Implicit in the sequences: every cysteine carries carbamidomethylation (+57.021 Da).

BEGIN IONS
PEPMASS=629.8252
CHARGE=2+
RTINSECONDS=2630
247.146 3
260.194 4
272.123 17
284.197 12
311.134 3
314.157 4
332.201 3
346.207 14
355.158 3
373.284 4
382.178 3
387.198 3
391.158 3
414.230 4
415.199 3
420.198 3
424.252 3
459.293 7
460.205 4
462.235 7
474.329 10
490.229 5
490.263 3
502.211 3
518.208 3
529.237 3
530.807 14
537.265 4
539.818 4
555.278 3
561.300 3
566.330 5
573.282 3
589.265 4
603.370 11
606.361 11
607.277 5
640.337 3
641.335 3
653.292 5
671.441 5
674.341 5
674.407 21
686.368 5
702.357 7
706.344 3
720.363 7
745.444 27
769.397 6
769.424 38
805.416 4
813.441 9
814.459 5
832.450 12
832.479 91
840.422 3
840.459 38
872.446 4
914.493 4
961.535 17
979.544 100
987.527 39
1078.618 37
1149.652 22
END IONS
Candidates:
1) GDVFAYFIAGAK | 99%
Modified residues: none; Error: -2.8 ppm; Explained intensity: 25%; Bonds covered: 6 of 11; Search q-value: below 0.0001; Source protein: DUF72 domain-containing protein (CCNA_03207, A0A0H3CBQ6); Protein positions: 248-259; Neutral mass: 1257.636 Da; Residues whose order the peaks leave open: G1-V3, A9-K12
Fragment assignments:
b3 272.123
y4 346.207
internal FAY 382.178
y5 459.293
a5 462.235
b5 490.229
y6 606.361
b6 653.292
y7 769.424
y8 840.459
y9 987.527

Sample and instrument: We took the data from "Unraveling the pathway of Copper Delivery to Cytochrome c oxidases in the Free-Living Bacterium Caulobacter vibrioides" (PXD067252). The sample material stems from Caulobacter vibrioides NA1000. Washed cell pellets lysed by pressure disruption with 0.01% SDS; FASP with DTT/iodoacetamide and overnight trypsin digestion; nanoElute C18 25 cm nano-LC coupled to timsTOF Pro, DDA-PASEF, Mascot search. Recorded for this sample: strain: NA1000; material: whole cells. Proteins were cut into peptides with trypsin. The mass spectrometer was timsTOF Pro.